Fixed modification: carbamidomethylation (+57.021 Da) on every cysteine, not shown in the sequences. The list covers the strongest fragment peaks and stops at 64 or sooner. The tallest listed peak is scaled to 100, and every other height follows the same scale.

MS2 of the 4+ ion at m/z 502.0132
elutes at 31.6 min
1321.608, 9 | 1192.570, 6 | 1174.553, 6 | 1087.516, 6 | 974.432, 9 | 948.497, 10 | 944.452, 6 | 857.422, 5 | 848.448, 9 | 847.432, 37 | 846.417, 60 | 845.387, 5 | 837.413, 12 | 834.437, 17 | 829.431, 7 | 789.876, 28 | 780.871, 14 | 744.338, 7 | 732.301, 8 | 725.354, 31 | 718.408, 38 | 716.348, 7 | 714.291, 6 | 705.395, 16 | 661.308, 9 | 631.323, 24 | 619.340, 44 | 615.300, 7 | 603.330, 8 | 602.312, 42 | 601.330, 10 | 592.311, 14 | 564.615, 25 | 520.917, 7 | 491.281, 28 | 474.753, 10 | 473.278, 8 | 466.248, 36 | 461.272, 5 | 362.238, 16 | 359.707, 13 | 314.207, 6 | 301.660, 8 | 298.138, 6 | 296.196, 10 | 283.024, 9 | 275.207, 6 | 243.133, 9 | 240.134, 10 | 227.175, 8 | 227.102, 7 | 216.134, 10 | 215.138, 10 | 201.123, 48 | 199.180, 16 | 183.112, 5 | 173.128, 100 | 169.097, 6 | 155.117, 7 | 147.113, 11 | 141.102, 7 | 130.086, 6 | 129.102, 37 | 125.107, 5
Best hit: LSILEKEDETEVQESKK (prob. 0.99)
Modifications: none | Molecular formula: C85H145N21O34 | Monoisotopic mass: 2004.0263 Da | Precursor mass error: -1.3 ppm | Cleavages seen: 14 of 16 | Organism: Homo sapiens | Precursor neutral mass: 2004.024 Da | Order not fixed by the main ion series: D8-E9, T10-E11
Ion assignments: 129.102 [y_1-18]; 130.086 [y_1-17]; 147.113 [y_1]; 173.128 [a_2]; 183.112 [b_2-18]; 199.180 [int IL-28]; 201.123 [b_2]; 215.138 [int LE-28]; 216.134 [int SK]; 227.175 [int IL]; 243.133 [int LE]; 275.207 [y_2]; 296.196 [b_3-18]; 301.660 [y_5-17^2]; 314.207 [b_3]; 359.707 [y_6^2]; 362.238 [y_3]; 474.753 [y_8^2]; 491.281 [y_4]; 564.615 [y_14^3]; 601.330 [y_5-18]; 602.312 [y_15^3]; 619.340 [y_5]; 631.323 [y_16^3]; 661.308 [y_11^2]; 716.348 [y_12-18^2]; 718.408 [y_6]; 725.354 [y_12^2]; 780.871 [y_13-18^2]; 789.876 [y_13^2]; 837.413 [y_14-18^2]; 846.417 [y_14^2]; 948.497 [y_8]; 1174.553 [y_10-18]; 1192.570 [y_10]; 1321.608 [y_11]

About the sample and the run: The sample originates from Homo sapiens. The digestion used trypsin. Method used for fragmentation: HCD.